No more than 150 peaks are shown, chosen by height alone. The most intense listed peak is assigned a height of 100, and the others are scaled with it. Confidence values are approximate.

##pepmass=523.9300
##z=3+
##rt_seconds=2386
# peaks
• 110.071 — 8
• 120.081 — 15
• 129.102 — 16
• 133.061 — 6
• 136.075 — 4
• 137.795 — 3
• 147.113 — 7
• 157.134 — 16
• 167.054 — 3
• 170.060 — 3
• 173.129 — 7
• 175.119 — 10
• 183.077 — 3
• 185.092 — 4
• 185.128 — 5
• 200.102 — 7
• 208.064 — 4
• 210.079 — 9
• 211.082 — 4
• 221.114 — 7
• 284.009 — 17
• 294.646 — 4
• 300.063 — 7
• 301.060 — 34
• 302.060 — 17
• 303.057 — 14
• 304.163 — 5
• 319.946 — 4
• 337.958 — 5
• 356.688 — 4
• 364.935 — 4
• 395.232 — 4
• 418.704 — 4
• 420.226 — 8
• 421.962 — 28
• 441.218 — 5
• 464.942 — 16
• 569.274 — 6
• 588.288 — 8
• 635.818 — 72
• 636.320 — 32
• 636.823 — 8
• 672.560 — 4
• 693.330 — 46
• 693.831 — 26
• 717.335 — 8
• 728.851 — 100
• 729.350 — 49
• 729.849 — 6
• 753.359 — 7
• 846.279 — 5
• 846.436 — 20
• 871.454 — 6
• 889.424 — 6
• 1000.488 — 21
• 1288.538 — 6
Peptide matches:
#1 IADNRPSVEFHER: very high
PTMs: none; Theoretical neutral mass: 1568.7696 Da; Share of listed intensity explained: 60%; Protein match: WW domain-binding protein 4 (WBP4, O75554); Residues: 20-32; Taxon: Homo sapiens; Precursor neutral mass: 1568.768 Da; Order taken from the database: N4-R5, P6-V8
Ions assigned:
immonium H: 110.07
immonium F: 120.08
a2: 157.13
y1: 175.12
int. PS: 185.09
b2: 185.13
y3++: 221.11
y4++: 294.65
y2: 304.16
y3: 441.22
y4: 588.29
y10++: 635.82
y10++ isotope: 636.32
y10++ 2nd isotope: 636.82
y11++: 693.33
y11++ isotope: 693.83
y5: 717.34
y12++: 728.85
y12++ isotope: 729.35
y12++ 2nd isotope: 729.85
y8: 1000.49

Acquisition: Sample origin: Homo sapiens. For these spectra the fragmentation method was HCD.